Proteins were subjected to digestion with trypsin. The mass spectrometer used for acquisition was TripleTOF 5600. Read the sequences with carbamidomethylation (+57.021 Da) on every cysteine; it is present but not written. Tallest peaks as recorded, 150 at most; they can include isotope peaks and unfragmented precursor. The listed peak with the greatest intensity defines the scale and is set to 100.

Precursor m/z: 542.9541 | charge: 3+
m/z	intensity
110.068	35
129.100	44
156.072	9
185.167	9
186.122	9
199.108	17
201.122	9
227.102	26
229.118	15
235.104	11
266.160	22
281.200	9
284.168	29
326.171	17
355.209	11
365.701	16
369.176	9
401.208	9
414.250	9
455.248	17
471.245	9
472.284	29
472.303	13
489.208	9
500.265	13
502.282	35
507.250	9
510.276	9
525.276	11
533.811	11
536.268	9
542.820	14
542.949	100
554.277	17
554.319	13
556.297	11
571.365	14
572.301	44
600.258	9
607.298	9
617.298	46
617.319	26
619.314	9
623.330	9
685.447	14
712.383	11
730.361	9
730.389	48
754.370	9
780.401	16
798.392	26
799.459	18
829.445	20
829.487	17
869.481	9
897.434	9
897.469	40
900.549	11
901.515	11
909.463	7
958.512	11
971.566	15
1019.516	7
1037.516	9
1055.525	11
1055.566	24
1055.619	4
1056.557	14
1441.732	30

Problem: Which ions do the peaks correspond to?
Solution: 186.122 b2, 199.108 b4-NH3^2, 201.122 internal LD-CO, 227.102 internal PE, 229.118 internal LD, 266.160 y2-H2O, 281.200 b3-H2O, 284.168 y2, 326.171 b7-H2O^2, 355.209 y3, 365.701 y6^2, 471.245 y8-NH3^2, 502.282 y4, 554.277 b11-H2O^2, 572.301 b6, 617.298 y5, 712.383 y6-H2O, 730.389 y6, 780.401 b8-H2O, 798.392 b8, 829.445 y7, 897.469 b9, 958.512 y8, 1055.566 y9, 1441.732 y13

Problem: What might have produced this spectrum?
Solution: GKLDGTPEVIDFAHK - high, 99%

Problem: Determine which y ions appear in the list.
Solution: y2, y3, y4, y5, y6, y7, y8, y9 and y13.

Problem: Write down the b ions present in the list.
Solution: b2, b6, b8 and b9.

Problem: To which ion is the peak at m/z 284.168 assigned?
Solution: The m/z 284.168 peak is y2, meaning the last 2 residues (HK), charge 1+.